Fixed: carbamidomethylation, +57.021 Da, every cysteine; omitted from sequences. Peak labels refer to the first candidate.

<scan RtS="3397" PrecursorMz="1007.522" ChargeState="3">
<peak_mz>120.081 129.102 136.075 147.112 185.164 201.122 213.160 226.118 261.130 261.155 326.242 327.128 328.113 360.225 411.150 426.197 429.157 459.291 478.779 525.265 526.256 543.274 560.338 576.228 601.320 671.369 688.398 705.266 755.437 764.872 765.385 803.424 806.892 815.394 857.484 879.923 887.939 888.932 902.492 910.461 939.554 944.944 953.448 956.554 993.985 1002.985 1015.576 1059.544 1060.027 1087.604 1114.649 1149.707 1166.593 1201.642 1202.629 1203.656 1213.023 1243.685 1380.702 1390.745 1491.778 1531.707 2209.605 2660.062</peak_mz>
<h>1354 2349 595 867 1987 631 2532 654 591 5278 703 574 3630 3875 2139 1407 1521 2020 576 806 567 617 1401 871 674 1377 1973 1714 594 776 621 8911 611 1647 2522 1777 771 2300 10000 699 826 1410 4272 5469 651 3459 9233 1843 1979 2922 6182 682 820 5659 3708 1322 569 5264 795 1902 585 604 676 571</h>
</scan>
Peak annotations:
y1 +K	147.112
y2 +N	261.155
y3 +V	360.225
y4 +V	459.291
y5 +T	560.338
y6 +Q	688.398
y7 +D	803.424
y8 +V	902.492
y9 +L	1015.576
y10 +V	1114.649
y11 +E	1243.685
y12 +F	1390.745
b7	857.484
b8 +V	956.554
b8(2+)	478.779
b9 +M	1087.604
b10 +N	1201.642
b10(2+)	601.320
b13(2+) +PDD	764.872
b14(2+) +T	815.394
b15(2+) +F	888.932
b16(2+) +E	953.448
b17(2+) +V	1002.985
b18(2+) +L	1059.544
b20(2+) +VD	1166.593
y1-H2O	129.102
y6-NH3	671.369
b14-NH3(2+)	806.892
b15-H2O(2+)	879.923
b16-NH3(2+)	944.944
b17-H2O(2+)	993.985
internal-LV-CO	185.164
internal-TV	201.122
internal-LV	213.160
internal-NPD	327.128
internal-PDD	328.113
internal-PDDT	429.157
internal-PDDTF	576.228
internal-PDDTFE	705.266
imm. F	120.081
imm. Y	136.075
Top candidate: KTHLYTLVMNPDDTFEVLVDQTVVNK with an M+1 precursor
P(correct): 0.90
Close rivals: -
Modified residues: none | Bond coverage: 17 of 25 | Species: Homo sapiens | Observed mass: 3019.544 Da (M+1 peak) | Residues whose order the peaks leave open: K1-L7, P11-D13

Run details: The sample under study is from Homo sapiens. Proteolysis: trypsin. How were the ions fragmented? By HCD.